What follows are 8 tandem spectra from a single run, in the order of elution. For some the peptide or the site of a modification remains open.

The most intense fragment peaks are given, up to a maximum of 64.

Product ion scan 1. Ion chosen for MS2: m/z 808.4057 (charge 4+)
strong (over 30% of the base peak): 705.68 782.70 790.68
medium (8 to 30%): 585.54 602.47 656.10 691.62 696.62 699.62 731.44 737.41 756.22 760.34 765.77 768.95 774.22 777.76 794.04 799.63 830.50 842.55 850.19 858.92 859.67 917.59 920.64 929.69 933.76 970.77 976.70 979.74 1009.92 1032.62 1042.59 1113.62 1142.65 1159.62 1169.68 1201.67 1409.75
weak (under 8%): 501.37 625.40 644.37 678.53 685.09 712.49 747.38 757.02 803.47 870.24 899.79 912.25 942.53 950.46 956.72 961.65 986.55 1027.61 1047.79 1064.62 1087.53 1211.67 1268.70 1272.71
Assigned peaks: none made
Possible peptides: no peptide assigned

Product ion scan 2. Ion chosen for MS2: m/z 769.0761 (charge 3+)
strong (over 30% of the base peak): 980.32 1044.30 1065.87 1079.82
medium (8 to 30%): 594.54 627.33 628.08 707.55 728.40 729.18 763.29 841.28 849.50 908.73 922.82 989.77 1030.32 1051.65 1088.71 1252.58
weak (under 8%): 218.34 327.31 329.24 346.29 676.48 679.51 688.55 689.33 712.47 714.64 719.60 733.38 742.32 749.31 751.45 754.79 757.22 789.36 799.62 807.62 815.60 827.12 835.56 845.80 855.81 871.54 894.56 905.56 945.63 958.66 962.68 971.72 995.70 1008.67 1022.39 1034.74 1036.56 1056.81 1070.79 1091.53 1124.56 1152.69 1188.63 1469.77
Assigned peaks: 980.32 b18++ | 1044.30 b19++ | 1079.82 b20++ | 989.77 y18++ | 1051.65 b10 | 908.73 a9 | 922.82 b17++ | 707.55 b7 | 594.54 b6 | 849.50 y8 | 627.33 y11++ | 728.40 b13++ | 841.28 b16++ | 327.31 b3 | 835.56 b8 | 329.24 y3-NH3 | 218.34 y2 | 1469.77 y13 | 346.29 y3 | 905.56 y16++ | 679.51 a7 | 807.62 a8 | 799.62 y14++
Possible peptides:
1. GLRPAVIQTDTFRPGAYDQAK isolated at M+1 (99%)

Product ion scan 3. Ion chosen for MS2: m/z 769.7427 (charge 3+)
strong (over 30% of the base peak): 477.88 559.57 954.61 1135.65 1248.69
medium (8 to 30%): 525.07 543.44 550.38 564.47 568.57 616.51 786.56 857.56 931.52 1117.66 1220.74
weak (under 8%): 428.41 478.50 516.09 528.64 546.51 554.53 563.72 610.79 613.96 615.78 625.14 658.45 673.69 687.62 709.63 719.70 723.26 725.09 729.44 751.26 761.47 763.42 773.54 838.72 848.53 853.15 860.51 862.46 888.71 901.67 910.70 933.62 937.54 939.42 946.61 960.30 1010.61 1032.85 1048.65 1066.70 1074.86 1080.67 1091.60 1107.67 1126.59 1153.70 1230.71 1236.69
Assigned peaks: 954.61 y10 | 1135.65 b10-H2O | 786.56 y8 | 857.56 y9 | 543.44 y5 | 910.70 y18++ | 761.47 b14++ | 1153.70 b10 | 658.45 y6 | 729.44 y7 | 960.30 y19++ | 1010.61 b20++
Possible peptides:
1. (cam)-EAMVPRPDVTSIPAGADLAAIR (40%)
2. EAM(cam)VPRPDVTSIPAGADLAAIR (15%)
3. E(cam)AMVPRPDVTSIPAGADLAAIR (15%)
4. something unlisted (30%)

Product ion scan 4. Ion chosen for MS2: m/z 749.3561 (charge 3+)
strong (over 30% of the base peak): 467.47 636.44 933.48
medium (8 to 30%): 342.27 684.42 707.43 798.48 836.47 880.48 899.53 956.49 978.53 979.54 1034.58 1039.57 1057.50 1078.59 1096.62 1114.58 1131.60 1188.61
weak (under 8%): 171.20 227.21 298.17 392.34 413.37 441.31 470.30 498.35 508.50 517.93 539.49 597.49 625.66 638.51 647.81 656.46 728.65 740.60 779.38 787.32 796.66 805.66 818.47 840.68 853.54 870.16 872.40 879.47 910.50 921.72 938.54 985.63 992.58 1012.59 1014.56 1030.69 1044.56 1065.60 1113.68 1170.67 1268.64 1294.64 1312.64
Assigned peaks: 933.48 y9 | 636.44 y6 | 467.47 y9++ | 707.43 y7 | 1114.58 b11 | 1131.60 y11 | 836.47 y8 | 1057.50 b10 | 1096.62 b11-H2O | 798.48 b7 | 1034.58 y10 | 342.27 b3 | 1039.57 b10-H2O | 956.49 b9 | 684.42 b6 | 1188.61 y12 | 899.53 b8 | 441.31 b4 | 1312.64 b13 | 498.35 b5 | 938.54 b9-H2O | 517.93 y10++ | 1294.64 b13-H2O | 392.34 y4 | 805.66 b16++ | 1170.67 y12-H2O | 818.47 y8-H2O
Possible peptides:
1. FGHVGWNTGTGPTPEAPFGGMK isolated at M+1 (99%)

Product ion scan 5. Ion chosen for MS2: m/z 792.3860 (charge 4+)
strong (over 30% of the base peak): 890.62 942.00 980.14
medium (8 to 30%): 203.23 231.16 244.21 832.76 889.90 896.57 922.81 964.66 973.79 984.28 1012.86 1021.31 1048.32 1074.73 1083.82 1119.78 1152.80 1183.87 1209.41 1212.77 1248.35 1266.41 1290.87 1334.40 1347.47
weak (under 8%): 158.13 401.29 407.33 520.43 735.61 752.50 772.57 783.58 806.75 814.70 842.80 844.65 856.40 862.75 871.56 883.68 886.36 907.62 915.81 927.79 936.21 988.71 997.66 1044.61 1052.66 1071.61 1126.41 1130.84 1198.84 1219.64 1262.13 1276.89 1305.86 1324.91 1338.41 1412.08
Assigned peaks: 942.00 y25+++ | 922.81 y24+++ | 889.90 y23+++ | 203.23 a2 | 1334.40 y23++ | 244.21 y2 | 896.57 y8 | 231.16 b2 | 984.28 y16++ | 1012.86 y27+++ | 1083.82 y18++ | 1048.32 y17++ | 1248.35 y21++ | 1074.73 y18-H2O++ | 1183.87 y20++ | 832.76 y21+++ | 1266.41 b23++ | 927.79 y15++ | 520.43 y4 | 1305.86 y22++ | 401.29 b4 | 1412.08 y25++ | 407.33 y3
Possible peptides:
1. MVLGVGDEEAAKLEERYHQN(deam)GFGDLYPK (95%)

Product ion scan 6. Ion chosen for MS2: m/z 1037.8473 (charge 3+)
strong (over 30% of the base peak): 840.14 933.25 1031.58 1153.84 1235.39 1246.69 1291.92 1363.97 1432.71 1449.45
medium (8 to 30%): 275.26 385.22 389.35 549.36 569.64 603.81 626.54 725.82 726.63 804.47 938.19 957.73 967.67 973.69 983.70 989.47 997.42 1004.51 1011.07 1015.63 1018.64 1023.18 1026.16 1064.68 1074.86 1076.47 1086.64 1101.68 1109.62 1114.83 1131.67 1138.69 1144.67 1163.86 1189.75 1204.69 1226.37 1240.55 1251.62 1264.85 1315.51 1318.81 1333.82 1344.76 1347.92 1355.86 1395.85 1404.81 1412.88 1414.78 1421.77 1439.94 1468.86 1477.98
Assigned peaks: 933.25 y17++ | 1246.69 b12 | 1363.97 y26++ | 1432.71 b14 | 840.14 y15++ | 1031.58 parent-H2O+++ | 389.35 y6++ | 275.26 y4++ | 1076.47 y10-NH3 | 385.22 b3 | 989.47 y9-NH3 | 1114.83 y20++ | 1131.67 b11 | 1264.85 y24++ | 1468.86 b28++ | 1315.51 y25++ | 549.36 y4
Possible peptides:
1. LRDPTGGSVTFDGEPVFELSGGDLDAFRR isolated at M+1 (90%)

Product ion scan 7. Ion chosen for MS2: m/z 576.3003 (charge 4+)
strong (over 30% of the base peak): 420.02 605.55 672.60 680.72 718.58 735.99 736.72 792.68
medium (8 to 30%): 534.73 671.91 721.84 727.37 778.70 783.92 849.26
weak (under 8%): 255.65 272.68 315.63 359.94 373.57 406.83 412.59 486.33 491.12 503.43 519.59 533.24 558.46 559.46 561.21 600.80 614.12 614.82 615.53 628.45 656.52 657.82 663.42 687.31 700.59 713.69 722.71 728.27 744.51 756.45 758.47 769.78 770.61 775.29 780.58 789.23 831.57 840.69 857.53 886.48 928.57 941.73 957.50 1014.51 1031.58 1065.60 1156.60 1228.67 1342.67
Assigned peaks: 605.55 y5 | 735.99 b13++ | 792.68 b14++ | 718.58 y6 | 534.73 y4 | 671.91 b12++ | 849.26 b15++ | 744.51 b7 | 559.46 b5 | 1065.60 b10 | 831.57 y7 | 928.57 b9 | 857.53 b8 | 1228.67 b11 | 1342.67 b12 | 656.52 b6-NH3 | 941.73 y8-H2O
Possible peptides:
1. KGEPFNALAHYNQLLADFPR isolated at M+1 (99%)

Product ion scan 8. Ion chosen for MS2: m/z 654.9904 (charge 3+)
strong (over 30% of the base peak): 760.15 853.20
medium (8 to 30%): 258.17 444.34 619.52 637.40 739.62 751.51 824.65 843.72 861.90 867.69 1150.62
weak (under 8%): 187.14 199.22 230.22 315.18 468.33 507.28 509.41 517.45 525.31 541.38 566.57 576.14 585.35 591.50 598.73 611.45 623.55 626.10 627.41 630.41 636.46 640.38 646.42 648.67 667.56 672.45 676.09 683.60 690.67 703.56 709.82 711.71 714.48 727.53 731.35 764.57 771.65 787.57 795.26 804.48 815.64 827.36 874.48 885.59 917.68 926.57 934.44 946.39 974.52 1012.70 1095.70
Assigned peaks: 760.15 y13++ or b14++ | 853.20 y15++ | 619.52 y10++ | 824.65 y14++ | 258.17 b2 | 444.34 y3 or b4 | 676.09 y11++ | 934.44 y7 | 230.22 a2 | 525.31 y8++ | 787.57 y6-H2O | 315.18 b3
Possible peptides:
1. AWGEPAIGMDEFVDRLR isolated at M+1 (99%)

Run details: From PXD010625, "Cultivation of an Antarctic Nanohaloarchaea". Experimental condition: run type: fraction series; organism: Candidatus Nanohaloarchaeum antarcticus with Halorubrum lacusprofundi (enrichment co-culture); material: cells (whole cell protein extract); extract: SDS-PAGE gel slice, in-gel trypsin digest; fraction: gel slice 52-95 kDa. Enzyme: trypsin. For these measurements the instrument was Orbitrap Fusion Lumos. Expect fragment mass errors of up to 0.5 m/z.